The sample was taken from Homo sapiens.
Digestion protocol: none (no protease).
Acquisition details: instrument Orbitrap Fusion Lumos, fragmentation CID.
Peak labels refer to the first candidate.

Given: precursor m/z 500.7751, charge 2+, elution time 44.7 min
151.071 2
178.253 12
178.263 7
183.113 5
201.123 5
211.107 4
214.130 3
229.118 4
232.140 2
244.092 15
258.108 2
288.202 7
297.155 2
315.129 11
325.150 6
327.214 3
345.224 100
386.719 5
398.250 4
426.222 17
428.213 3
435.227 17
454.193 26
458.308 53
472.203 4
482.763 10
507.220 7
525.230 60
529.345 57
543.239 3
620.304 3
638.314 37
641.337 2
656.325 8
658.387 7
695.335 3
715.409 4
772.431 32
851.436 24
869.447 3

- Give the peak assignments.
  [(288.20, "y2"), (345.22, "y3"), (458.31, "y4"), (529.35, "y5"), (658.39, "y6"), (715.41, "y7"), (772.43, "y8"), (386.72, "y8^2"), (229.12, "b2"), (472.20, "b5"), (543.24, "b6"), (656.33, "b7"), (869.45, "b9"), (435.23, "b9^2"), (327.21, "y3-H2O"), (211.11, "b2-H2O"), (325.15, "b4-H2O"), (454.19, "b5-H2O"), (525.23, "b6-H2O"), (638.31, "b7-H2O"), (695.34, "b8-H2O"), (851.44, "b9-H2O"), (426.22, "b9-H2O^2"), (201.12, "a2"), (214.13, "internal GR"), (244.09, "internal GGE"), (258.11, "internal GEA"), (315.13, "internal GGEA"), (398.25, "internal ALGR")]

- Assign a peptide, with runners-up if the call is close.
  {"EVGGEALGRL": 0.99}

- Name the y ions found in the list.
  y2, y3, y4, y5, y6, y7 and y8.

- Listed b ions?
  b2, b5, b6, b7 and b9.

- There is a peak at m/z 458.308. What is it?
  Peak at m/z 458.308, assigned y4: the last 4 residues (LGRL), charge 1+.